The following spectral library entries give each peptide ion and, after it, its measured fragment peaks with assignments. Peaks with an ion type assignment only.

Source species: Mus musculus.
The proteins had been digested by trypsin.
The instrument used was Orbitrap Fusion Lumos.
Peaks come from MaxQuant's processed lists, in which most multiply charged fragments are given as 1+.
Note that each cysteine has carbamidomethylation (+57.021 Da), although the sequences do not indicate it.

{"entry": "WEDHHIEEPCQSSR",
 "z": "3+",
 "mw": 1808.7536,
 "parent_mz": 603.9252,
 "data": [[159.092, 5649, "immonium W"], [175.119, 3460, "y1"], [262.153, 930, "y2"], [349.186, 1861, "y3"], [367.669, 3858, "y6²⁺"], [477.243, 2233, "y4"], [637.277, 4934, "y5"], [705.284, 1738, "b5"], [734.336, 9999, "y6"], [845.366, 911, "y7-H2O"], [863.365, 1259, "y7"], [992.427, 3688, "y8"], [1076.451, 1147, "b8"], [1105.512, 2330, "y9"]]}
Estimated confidence: 99%

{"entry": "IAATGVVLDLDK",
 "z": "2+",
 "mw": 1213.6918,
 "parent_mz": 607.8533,
 "data": [[129.102, 789, "y1-H2O"], [145.097, 736, "int AT-CO"], [147.113, 1237, "y1"], [157.134, 6562, "a2"], [173.092, 997, "int AT"], [185.129, 9901, "b2"], [244.130, 735, "y2-H2O"], [256.167, 2815, "b3"], [258.147, 712, "int TGV"], [262.140, 2490, "y2"], [328.188, 999, "int VLD"], [329.183, 1127, "int ATGV"], [357.215, 1081, "b4"], [375.225, 2010, "y3"], [490.252, 3025, "y4"], [506.789, 1671, "y10-H2O²⁺"], [585.326, 873, "y5-H2O"], [603.337, 4729, "y5"], [702.405, 6493, "y6"], [801.474, 1899, "y7"], [858.494, 8388, "y8"], [959.542, 6669, "y9"], [1012.567, 1110, "y10-H2O"], [1030.580, 9999, "y10"], [1083.597, 912, "y11-H2O"], [1101.615, 6010, "y11"]]}
Estimated confidence: 99%